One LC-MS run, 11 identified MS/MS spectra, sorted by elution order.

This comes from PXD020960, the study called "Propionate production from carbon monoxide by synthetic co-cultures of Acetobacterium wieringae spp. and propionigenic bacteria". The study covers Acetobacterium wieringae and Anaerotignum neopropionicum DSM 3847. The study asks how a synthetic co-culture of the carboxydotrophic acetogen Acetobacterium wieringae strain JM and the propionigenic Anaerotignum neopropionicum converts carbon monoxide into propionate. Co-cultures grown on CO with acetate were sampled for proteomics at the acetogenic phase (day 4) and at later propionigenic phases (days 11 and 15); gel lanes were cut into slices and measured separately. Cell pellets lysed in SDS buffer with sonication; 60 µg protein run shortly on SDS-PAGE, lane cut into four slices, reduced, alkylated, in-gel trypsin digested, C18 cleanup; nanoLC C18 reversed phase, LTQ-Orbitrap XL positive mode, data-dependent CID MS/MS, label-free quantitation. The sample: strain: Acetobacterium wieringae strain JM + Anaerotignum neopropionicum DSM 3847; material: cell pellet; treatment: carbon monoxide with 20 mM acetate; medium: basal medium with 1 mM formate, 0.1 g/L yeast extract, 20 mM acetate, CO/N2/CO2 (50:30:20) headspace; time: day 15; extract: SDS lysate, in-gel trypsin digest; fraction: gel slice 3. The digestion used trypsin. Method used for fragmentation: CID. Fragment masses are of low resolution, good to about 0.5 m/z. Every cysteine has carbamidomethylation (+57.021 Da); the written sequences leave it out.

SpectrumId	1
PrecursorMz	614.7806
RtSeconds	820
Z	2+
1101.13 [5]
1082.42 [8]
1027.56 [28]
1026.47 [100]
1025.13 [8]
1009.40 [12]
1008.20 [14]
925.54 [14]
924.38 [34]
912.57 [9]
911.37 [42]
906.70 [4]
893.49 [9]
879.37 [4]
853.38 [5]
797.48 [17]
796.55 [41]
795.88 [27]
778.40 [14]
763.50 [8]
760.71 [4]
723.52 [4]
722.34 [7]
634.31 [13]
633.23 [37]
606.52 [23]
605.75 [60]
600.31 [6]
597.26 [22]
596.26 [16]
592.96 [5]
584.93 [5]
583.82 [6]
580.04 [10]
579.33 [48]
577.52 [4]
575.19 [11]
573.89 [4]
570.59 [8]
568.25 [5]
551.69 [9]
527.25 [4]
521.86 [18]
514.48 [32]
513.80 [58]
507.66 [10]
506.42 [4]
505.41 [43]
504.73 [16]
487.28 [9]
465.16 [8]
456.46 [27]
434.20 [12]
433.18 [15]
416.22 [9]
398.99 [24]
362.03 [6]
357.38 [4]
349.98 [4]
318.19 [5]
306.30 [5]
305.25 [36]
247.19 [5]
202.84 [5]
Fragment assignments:
305.25 → y3
505.41 → y5
633.23 → y6
796.55 → y7
398.99 → y7^2
911.37 → y8
456.46 → y8^2
1026.47 → y9
513.80 → y9^2
579.33 → y10^2
318.19 → b3
433.18 → b4
596.26 → b5
924.38 → b8
1082.42 → b10
416.22 → y4-H2O
487.28 → y5-H2O
893.49 → y8-H2O
568.25 → a5
778.40 → y7-H2O or b7-NH3
605.75 → prec-H2O^2
506.42 → y5 isotope
634.31 → y6 isotope
797.48 → y7 isotope
912.57 → y8 isotope
925.54 → b8 isotope
1027.56 → y9 isotope
Proposed peptides:
1. AMDDYKAETGK, 0.99

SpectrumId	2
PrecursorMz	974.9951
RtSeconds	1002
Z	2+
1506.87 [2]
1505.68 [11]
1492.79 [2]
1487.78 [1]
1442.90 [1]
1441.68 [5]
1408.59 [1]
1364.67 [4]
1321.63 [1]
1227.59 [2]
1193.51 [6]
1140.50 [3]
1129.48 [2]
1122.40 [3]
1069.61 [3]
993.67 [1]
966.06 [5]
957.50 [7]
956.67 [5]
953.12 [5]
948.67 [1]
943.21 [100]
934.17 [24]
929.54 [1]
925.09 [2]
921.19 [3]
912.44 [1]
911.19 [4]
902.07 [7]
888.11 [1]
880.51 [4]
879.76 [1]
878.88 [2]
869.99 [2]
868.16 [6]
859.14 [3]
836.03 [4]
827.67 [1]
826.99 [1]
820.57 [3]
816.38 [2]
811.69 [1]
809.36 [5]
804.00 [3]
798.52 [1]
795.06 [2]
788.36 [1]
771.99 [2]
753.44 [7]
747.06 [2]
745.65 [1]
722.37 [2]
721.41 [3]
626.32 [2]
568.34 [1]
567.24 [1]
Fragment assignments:
880.51 → y7
1193.51 → y10
1505.68 → y13
753.44 → y13^2
804.00 → y14^2
868.16 → y16^2
956.67 → b10
1069.61 → b11
1140.50 → b12
1364.67 → b14
1492.79 → b15
966.06 → prec-H2O^2
1506.87 → y13 isotope
Proposed peptides:
1. TLGATPSKAEIASHQM[+15.9949]YK, 0.99

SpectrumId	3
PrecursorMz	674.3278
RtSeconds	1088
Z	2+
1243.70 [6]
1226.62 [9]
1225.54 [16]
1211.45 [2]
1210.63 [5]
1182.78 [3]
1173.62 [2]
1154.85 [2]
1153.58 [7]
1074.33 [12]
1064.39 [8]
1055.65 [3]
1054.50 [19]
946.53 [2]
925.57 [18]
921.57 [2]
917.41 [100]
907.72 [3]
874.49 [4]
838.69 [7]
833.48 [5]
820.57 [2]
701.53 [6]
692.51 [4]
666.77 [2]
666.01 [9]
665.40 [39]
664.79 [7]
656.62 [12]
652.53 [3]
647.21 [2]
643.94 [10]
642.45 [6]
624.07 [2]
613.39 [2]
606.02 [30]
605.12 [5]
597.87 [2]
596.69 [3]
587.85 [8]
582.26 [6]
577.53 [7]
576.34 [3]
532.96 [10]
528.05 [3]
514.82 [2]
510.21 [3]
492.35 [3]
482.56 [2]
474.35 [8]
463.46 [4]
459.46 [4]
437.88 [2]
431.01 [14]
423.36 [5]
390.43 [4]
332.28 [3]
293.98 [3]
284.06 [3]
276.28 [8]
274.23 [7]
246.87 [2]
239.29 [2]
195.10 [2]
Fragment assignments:
274.23 → y2
605.12 → y5
917.41 → y8
1064.39 → y9
532.96 → y9^2
582.26 → y10^2
284.06 → b3
431.01 → b4
528.05 → b5
1074.33 → b10
1173.62 → b11
510.21 → b5-H2O
665.40 → prec-H2O^2
Proposed peptides:
1. LAVM[+15.9949]PQSTDDVR, 0.90

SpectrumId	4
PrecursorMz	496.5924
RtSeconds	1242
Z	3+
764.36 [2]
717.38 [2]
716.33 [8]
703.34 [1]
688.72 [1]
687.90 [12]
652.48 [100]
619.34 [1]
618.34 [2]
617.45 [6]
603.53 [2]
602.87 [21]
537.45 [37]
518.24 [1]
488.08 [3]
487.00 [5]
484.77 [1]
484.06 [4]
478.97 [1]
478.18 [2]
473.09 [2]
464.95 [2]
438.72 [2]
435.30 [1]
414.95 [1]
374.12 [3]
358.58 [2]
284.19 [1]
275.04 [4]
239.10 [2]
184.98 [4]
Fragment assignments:
537.45 → y9^2
358.58 → y9^3
602.87 → y10^2
652.48 → y11^2
687.90 → y12^2
184.98 → b2
Proposed peptides:
1. LAVMPQSTDDVRR, 0.90

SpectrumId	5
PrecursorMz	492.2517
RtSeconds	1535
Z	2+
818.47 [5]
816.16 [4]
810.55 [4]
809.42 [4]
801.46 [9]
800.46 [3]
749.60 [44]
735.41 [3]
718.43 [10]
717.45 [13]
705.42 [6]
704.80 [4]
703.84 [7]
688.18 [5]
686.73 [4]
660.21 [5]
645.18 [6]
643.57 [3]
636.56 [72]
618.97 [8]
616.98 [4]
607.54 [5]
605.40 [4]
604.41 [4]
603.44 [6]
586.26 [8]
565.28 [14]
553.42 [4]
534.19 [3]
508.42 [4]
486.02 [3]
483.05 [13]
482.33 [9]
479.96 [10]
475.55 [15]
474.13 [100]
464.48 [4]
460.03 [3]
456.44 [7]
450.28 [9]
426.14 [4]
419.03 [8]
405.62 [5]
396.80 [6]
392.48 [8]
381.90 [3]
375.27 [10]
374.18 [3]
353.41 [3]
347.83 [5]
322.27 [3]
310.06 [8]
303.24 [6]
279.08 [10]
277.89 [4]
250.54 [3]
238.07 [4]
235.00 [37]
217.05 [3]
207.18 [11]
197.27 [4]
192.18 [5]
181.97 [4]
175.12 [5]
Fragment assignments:
175.12 → y1
322.27 → y2
450.28 → y3
565.28 → y4
636.56 → y5
749.60 → y6
375.27 → y6^2
235.00 → b2
419.03 → b4
534.19 → b5
809.42 → b7
217.05 → b2-H2O
207.18 → a2
483.05 → prec-H2O^2
Proposed peptides:
1. AYIADQFR, 0.99

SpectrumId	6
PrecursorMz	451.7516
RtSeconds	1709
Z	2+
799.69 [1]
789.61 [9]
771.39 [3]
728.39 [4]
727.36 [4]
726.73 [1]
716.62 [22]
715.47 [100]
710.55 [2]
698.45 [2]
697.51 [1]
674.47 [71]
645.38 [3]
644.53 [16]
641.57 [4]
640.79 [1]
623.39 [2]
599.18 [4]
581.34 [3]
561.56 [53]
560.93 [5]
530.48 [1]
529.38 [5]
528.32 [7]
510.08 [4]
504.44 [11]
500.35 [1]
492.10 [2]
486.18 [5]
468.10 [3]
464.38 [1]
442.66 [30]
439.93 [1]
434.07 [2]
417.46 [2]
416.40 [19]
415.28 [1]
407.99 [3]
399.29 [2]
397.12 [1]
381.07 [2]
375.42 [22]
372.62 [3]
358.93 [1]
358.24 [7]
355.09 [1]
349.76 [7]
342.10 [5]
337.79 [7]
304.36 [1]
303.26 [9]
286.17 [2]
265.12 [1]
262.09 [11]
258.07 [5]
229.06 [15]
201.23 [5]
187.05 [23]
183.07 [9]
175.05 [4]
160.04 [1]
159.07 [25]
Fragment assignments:
175.05 → y1
262.09 → y2
375.42 → y3
504.44 → y4
561.56 → y5
674.47 → y6
337.79 → y6^2
789.61 → y7
229.06 → b2
342.10 → b3
528.32 → b5
641.57 → b6
728.39 → b7
358.24 → y3-NH3
771.39 → y7-H2O
623.39 → b6-H2O
201.23 → a2
442.66 → prec-H2O^2
Proposed peptides:
1. LDLGEISR, 0.99

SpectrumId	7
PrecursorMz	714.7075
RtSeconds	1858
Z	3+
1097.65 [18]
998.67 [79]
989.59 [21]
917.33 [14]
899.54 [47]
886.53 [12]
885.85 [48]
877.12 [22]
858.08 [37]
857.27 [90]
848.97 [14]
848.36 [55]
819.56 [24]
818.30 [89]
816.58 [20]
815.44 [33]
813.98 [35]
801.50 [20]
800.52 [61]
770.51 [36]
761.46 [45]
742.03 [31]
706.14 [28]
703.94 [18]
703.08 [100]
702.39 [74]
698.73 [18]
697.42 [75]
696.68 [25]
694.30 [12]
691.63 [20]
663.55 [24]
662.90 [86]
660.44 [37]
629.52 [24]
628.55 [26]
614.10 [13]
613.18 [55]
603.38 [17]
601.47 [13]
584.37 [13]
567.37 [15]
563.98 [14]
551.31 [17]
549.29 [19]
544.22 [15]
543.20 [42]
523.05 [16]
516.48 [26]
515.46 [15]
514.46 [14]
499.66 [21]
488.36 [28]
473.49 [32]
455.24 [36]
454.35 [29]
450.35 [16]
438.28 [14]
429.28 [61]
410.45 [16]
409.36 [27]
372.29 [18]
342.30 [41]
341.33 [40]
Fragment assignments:
372.29 → y3
429.28 → y4
516.48 → y5
603.38 → y6
660.44 → y7
761.46 → y8
628.55 → b6
899.54 → b9
450.35 → b9^2
1097.65 → b11
549.29 → b11^2
662.90 → b13^2
691.63 → b14^2
742.03 → b15^2
813.98 → b17^2
885.85 → b19^2
563.98 → y12-H2O^2
877.12 → b19-H2O^2
989.59 → b21-H2O^2
770.51 → b8 or b16^2
998.67 → b21^2 or b10
Proposed peptides:
1. DGKDIVAAEVVQVGTGSSGPQK, 0.99

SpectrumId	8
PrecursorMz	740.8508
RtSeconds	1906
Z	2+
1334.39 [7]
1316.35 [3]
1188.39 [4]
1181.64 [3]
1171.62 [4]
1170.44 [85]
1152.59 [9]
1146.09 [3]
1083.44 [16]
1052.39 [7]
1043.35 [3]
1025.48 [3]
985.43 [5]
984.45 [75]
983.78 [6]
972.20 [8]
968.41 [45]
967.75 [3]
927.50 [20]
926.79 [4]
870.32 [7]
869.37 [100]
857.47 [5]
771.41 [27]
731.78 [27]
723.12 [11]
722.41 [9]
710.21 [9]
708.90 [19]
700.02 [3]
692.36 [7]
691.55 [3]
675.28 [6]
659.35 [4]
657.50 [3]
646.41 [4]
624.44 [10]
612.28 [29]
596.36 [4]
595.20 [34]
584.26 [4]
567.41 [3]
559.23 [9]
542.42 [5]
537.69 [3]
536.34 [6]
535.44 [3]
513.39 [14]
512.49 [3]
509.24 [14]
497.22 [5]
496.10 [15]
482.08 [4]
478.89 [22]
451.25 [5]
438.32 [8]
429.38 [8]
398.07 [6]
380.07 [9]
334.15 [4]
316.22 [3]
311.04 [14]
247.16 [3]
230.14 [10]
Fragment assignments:
438.32 → y3
509.24 → y4
624.44 → y5
771.41 → y6
927.50 → y8
984.45 → y9
1083.44 → y10
542.42 → y10^2
1170.44 → y11
659.35 → y12^2
311.04 → b2
398.07 → b3
710.21 → b7
857.47 → b8
972.20 → b9
1043.35 → b10
1334.39 → b12
1152.59 → y11-H2O
380.07 → b3-H2O
536.34 → b5-H2O
692.36 → b7-H2O
1025.48 → b10-H2O
1188.39 → b11-H2O
731.78 → prec-H2O^2
985.43 → y9 isotope
1171.62 → y11 isotope
Proposed peptides:
1. YM[+15.9949]SVGGVFDAYQK, 0.90

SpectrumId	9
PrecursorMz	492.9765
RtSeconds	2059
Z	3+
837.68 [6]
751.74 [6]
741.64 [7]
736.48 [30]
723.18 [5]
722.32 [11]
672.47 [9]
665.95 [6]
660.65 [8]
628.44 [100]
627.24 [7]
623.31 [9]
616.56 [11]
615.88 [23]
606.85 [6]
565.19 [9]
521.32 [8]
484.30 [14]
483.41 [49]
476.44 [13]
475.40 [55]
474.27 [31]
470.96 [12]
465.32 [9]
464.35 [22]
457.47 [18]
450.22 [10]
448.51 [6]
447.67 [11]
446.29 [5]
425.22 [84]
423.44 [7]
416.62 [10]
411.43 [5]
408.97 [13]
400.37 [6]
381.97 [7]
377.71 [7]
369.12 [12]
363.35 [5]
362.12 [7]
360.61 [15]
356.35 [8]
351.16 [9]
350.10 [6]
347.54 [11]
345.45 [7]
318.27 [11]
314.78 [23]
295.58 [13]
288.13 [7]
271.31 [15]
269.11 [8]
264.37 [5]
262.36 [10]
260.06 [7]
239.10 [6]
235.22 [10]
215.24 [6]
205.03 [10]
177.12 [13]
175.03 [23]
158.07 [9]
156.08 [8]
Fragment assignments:
260.06 → y2
474.27 → y4
628.44 → y6
314.78 → y6^2
741.64 → y7
356.35 → b4
623.31 → b7
736.48 → b8
369.12 → b8^2
425.22 → b9^2
665.95 → b14^2
Proposed peptides:
1. VGKAPVAILPGVDIK, 0.99

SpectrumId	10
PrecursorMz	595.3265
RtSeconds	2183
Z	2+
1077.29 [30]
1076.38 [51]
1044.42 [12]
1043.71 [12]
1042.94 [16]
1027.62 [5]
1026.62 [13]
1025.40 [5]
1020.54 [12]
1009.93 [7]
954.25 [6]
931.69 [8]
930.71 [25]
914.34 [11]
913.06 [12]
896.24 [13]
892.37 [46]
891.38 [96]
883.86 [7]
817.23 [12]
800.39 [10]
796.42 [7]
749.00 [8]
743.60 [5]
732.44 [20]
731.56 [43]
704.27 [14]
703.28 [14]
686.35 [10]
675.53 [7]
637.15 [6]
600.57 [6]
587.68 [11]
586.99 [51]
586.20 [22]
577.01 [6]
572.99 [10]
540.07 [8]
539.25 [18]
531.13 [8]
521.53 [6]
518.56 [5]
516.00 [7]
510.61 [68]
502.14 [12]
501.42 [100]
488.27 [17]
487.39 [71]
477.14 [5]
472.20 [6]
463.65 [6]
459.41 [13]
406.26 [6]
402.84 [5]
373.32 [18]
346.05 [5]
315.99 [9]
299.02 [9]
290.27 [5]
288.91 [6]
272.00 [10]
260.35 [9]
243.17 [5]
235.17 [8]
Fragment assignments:
260.35 → y2
373.32 → y3
487.39 → y4
600.57 → y5
731.56 → y6
891.38 → y7
510.61 → y8^2
1076.38 → y9
299.02 → b3
459.41 → b4
703.28 → b6
930.71 → b8
243.17 → y2-NH3
686.35 → b6-NH3
800.39 → b7-NH3
1026.62 → b9-NH3
586.20 → prec-H2O^2
488.27 → y4 isotope
732.44 → y6 isotope
892.37 → y7 isotope
931.69 → b8 isotope
1027.62 → b9-NH3 isotope
1077.29 → y9 isotope
Proposed peptides:
1. IGQCMINILK, 0.99

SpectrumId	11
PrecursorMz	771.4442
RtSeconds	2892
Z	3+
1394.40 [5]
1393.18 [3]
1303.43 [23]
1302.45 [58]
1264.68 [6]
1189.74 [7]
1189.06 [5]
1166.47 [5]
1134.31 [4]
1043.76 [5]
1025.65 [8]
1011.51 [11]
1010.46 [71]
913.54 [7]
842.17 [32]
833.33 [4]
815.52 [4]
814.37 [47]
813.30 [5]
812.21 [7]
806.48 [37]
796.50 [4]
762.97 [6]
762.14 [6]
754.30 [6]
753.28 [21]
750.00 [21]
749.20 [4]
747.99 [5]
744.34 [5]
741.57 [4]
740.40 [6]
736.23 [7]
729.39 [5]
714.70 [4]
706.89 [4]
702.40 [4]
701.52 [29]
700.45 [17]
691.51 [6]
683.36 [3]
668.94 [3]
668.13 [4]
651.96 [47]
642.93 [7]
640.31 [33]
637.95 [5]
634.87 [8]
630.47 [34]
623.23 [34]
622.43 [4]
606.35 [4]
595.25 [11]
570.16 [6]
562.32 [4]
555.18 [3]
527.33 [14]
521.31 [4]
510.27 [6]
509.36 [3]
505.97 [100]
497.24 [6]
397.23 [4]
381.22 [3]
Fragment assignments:
630.47 → y6
814.37 → y8
913.54 → y9
1010.46 → y10
505.97 → y10^2
562.32 → y11^2
1043.76 → y19^2
1189.74 → b10
595.25 → b10^2
651.96 → b11^2
700.45 → b12^2
806.48 → b14^2
842.17 → b15^2
683.36 → y7-H2O
634.87 → y12-H2O^2
527.33 → a5
701.52 → y7 or y13^2
750.00 → b13^2 or y14-H2O^2
815.52 → y8 isotope
1011.51 → y10 isotope
Proposed peptides:
1. LLNTLLKDDYLPVIAPIGTDK, 0.99